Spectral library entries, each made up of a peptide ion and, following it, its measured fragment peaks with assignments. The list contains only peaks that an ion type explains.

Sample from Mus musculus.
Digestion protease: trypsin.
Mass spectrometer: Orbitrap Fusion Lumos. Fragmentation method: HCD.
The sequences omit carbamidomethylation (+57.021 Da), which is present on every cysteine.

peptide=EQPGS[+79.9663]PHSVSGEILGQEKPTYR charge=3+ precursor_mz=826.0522
> 175.12 <999> [y1]
> 240.10 <279> [b2-H2O]
> 258.11 <206> [b2]
> 489.76 <284> [y8++]
> 536.28 <627> [y4]
> 546.30 <174> [y9++]
> 664.38 <403> [y5]
> 793.42 <354> [y6]
> 820.06 <149> [precursor-H2O+++]
> 832.45 <275> [y15++]
> 921.48 <262> [y7]
> 949.48 <247> [y17++]
> 961.48 <203> [y8-NH3]
> 978.50 <971> [y8]
> 1061.04 <232> [y20-H3PO4++]
> 1091.58 <437> [y9]
> 1477.74 <180> [y13]
Certainty: very strong

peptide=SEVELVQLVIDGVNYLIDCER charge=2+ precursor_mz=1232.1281
> 175.12 <239> [y1]
> 217.08 <319> [b2]
> 229.12 <187> [int EV]
> 316.15 <295> [b3]
> 341.22 <173> [int LVQ]
> 342.20 <218> [int VEL]
> 389.15 <114> [int IDC]
> 427.18 <220> [b4-H2O]
> 445.19 <432> [b4]
> 464.19 <610> [y3]
> 502.23 <147> [int LIDC]
> 530.28 <131> [a5]
> 540.27 <239> [b5-H2O]
> 558.28 <409> [b5]
> 579.22 <325> [y4]
> 639.33 <161> [b6-H2O]
> 657.34 <278> [b6]
> 692.30 <207> [y5]
> 785.40 <139> [b7]
> 805.38 <230> [y6]
> 898.49 <277> [b8]
> 968.45 <140> [y7]
> 1082.49 <333> [y8]
> 1181.56 <146> [y9]
> 1238.58 <999> [y10]
> 1353.61 <637> [y11]
> 1449.67 <110> [y12-NH3]
> 1466.69 <687> [y12]
> 1565.76 <524> [y13]
> 1678.85 <181> [y14]
> 1789.89 <111> [y15-NH3]
> 1806.89 <147> [y15]
> 1807.89 <232> [y15 isotope]
Certainty: very strong

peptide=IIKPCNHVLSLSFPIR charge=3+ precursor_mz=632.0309
> 169.13 <167> [b3-H2O++]
> 173.13 <131> [int LS-CO]
> 175.12 <264> [y1]
> 199.18 <423> [a2]
> 201.12 <136> [int LS]
> 227.18 <98> [b2]
> 368.23 <86> [y3-NH3]
> 385.26 <75> [y3]
> 432.23 <209> [b7++]
> 481.76 <140> [b8++]
> 532.33 <104> [y4]
> 608.26 <146> [int PCNHV]
> 619.36 <235> [y5]
> 770.40 <782> [y13++]
> 819.47 <517> [y7]
> 825.45 <107> [y14-H2O++]
> 825.93 <104> [y14-NH3++]
> 834.45 <569> [y14++]
> 863.46 <134> [b7]
> 932.56 <999> [y8]
> 1031.62 <250> [y9]
Certainty: very strong